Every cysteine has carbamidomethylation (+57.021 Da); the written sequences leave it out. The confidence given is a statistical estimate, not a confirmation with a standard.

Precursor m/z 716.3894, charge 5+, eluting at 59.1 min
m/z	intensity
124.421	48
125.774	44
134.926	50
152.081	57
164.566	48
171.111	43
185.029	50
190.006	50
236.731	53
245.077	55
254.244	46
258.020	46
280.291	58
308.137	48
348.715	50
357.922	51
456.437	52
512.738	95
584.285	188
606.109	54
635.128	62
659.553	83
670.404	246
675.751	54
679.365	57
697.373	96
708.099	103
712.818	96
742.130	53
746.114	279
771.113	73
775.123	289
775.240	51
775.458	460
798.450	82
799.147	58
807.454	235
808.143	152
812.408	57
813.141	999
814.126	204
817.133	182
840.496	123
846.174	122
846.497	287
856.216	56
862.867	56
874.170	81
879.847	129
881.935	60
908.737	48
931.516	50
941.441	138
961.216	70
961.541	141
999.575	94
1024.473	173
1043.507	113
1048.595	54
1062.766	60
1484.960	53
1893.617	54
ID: [Acetyl]-HQLYIDETVNSNIPTNLRVLRSILENLRSK
Estimated probability: 0.90
PTMs: acetylation on the N-terminus
Molecular formula: C156H261N47O49
Monoisotopic mass: 3576.9376 Da
Precursor mass error: -7.5 ppm
Share of listed intensity explained: 51%
Cleavages seen: 11 of 29
Source protein: Fibrinogen beta chain (FGB, P02675)
Protein positions: 179-208
Species: Homo sapiens
Order taken from the database: H1-Q2, L3-Y4, P14-K30
Fragment assignments:
670.40  y17+++
708.10  y18+++
746.11  y19+++
775.12  y20+++
813.14  y21+++
846.17  y22+++
879.85  y23+++
961.22  y25+++
308.14  b2
584.29  b4
697.37  b5
812.41  b6
941.44  b7
679.37  b5-H2O
1024.47  b8-H2O
512.74  b8-H2O++
152.08  a1
245.08  internal DE
775.46  y20+++ iso1

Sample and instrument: The sample is from Homo sapiens. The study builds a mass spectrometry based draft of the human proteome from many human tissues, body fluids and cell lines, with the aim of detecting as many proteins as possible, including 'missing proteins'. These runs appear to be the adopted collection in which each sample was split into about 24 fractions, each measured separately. Proteins were subjected to digestion with trypsin. Ions fragmented via HCD.